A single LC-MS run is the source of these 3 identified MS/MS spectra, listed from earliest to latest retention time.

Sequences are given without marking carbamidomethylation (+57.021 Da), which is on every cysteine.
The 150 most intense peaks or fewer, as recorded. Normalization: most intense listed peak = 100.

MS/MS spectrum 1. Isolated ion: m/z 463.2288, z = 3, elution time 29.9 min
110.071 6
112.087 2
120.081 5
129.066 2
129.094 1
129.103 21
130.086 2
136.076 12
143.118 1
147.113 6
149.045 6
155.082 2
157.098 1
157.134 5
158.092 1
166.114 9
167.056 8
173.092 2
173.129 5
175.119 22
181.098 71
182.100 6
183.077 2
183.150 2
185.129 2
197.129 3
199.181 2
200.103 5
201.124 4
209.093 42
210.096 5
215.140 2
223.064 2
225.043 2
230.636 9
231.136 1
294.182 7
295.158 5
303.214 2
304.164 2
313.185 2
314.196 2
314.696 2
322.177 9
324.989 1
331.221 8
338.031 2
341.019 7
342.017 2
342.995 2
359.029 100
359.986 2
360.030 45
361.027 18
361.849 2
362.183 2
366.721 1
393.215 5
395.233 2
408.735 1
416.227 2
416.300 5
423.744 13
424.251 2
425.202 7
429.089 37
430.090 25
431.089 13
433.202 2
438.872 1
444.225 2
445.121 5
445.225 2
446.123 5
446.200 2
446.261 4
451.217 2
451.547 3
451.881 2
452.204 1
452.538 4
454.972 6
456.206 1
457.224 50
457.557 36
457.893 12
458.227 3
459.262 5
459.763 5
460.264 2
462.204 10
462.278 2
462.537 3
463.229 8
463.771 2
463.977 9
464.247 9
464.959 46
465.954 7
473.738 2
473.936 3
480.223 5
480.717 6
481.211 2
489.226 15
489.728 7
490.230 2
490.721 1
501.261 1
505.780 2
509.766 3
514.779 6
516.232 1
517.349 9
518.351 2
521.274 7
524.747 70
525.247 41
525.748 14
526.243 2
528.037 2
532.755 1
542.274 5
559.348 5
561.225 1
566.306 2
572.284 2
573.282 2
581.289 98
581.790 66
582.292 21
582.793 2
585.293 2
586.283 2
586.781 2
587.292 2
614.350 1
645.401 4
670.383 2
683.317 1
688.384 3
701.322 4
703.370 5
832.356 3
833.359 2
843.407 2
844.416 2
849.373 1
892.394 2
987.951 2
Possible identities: {"(+42.01)-SPLAQMEEERR": 0.99}
Calculated monoisotopic mass: 1386.6562 Da
Precursor mass error: +6.0 ppm
Share of listed intensity explained: 47%
Observed mass: 1386.665 Da
Marked peaks: imm. R-NH3 112.087, internal LA-CO 157.134, y1-NH3 158.092, y2++ 166.114, y1 175.119, internal LA 185.129, internal AQ 200.103, b2-H2O 209.093, b2-H2O isotope 210.096, y3++ 230.636, y3++ isotope 231.136, y4++ 295.158, y2-NH3 314.196, b3-H2O 322.177, y2 331.221, b4-H2O 393.215, y6++ 425.202, internal LAQM 444.225, precursor-H2O+++ 457.224, precursor-H2O+++ isotope 457.557, precursor-H2O+++ 2nd isotope 457.893, precursor-H2O+++ 3rd isotope 458.227, precursor+++ 463.229, y7-H2O++ 480.223, y7-NH3++ 480.717, y7++ 489.226, y7++ isotope 489.728, y7++ 2nd isotope 490.230, y8-NH3++ 516.232, b5-H2O 521.274, y8++ 524.747, y8++ isotope 525.247, y8++ 2nd isotope 525.748, y4-NH3 572.284, y9++ 581.289, y9++ isotope 581.790, y9++ 2nd isotope 582.292, y9++ 3rd isotope 582.793, y5-NH3 701.322

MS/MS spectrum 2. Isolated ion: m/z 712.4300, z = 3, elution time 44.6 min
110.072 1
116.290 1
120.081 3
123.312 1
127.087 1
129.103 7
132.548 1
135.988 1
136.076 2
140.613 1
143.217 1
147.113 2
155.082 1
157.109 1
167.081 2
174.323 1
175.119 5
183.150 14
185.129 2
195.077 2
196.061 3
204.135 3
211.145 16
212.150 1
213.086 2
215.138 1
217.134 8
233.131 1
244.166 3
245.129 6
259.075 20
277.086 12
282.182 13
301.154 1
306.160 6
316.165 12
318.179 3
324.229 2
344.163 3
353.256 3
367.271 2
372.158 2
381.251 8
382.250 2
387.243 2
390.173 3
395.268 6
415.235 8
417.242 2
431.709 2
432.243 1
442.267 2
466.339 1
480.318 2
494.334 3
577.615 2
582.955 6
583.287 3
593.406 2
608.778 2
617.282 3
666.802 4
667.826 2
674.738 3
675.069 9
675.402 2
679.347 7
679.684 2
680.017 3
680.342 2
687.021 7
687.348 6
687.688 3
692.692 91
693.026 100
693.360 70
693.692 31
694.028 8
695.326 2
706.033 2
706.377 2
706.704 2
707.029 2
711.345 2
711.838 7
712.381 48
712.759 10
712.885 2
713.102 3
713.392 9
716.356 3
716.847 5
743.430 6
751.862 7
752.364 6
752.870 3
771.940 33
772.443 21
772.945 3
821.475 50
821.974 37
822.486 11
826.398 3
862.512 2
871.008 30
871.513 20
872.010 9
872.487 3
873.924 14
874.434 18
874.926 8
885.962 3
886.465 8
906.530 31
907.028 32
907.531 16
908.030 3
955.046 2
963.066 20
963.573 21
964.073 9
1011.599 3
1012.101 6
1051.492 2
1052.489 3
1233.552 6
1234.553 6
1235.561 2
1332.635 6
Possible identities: {"LPLAVVGSNTIIEVNGKRVR": 0.90}
Calculated monoisotopic mass: 2134.2586 Da
Precursor mass error: +4.5 ppm
Share of listed intensity explained: 38%
Observed mass: 2134.268 Da
Marked peaks: y1-H2O 157.109, y1 175.119, a2 183.150, b2 211.145, b2 isotope 212.150, internal PLA 282.182, b3 324.229, a4 367.271, internal PLAV 381.251, internal PLAV isotope 382.250, b4 395.268, internal NTII 442.267, a5 466.339, internal PLAVV 480.318, b5 494.334, b6 593.406, y19+++ 674.738, y13++ 743.430, y14++ 771.940, y14++ isotope 772.443, y14++ 2nd isotope 772.945, y15++ 821.475, y15++ isotope 821.974, y16++ 871.008, y16++ isotope 871.513, y16++ 2nd isotope 872.010, y17++ 906.530, y17++ isotope 907.028, y17++ 2nd isotope 907.531, y17++ 3rd isotope 908.030, y18++ 963.066, y18++ isotope 963.573, y18++ 2nd isotope 964.073, y19++ 1011.599, y19++ isotope 1012.101

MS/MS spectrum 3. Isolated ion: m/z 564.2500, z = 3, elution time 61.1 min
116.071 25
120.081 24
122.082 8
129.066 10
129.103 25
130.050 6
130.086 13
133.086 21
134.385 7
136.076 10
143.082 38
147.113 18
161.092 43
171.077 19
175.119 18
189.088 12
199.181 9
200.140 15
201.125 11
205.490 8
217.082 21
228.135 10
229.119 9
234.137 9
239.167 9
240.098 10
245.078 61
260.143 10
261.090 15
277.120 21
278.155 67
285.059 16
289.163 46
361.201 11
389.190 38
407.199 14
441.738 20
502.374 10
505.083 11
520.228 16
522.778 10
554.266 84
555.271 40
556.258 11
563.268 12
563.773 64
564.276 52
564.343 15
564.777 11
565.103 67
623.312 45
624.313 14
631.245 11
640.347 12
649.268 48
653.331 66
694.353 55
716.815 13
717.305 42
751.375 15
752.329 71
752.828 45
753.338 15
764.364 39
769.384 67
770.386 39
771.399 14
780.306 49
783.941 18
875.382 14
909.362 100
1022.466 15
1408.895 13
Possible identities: {"KMEMEMEQVFEMK with an M+1 precursor": 0.85}
Calculated monoisotopic mass: 1688.7282 Da
Share of listed intensity explained: 34%
Observed mass: 1689.728 Da (M+1 peak)
Marked peaks: imm. F 120.081, y1-H2O 129.103, y1-NH3 130.086, y1 147.113, b2 260.143, y2 278.155, b3 389.190, y3 407.199, b4 520.228, y4 554.266, y4 isotope 555.271, b5-H2O 631.245, b5 649.268, y5 653.331, y6-NH3 764.364, b6 780.306, b7 909.362

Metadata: Sampled organism(s): Homo sapiens. Digestion protease: trypsin. Which fragmentation method? HCD.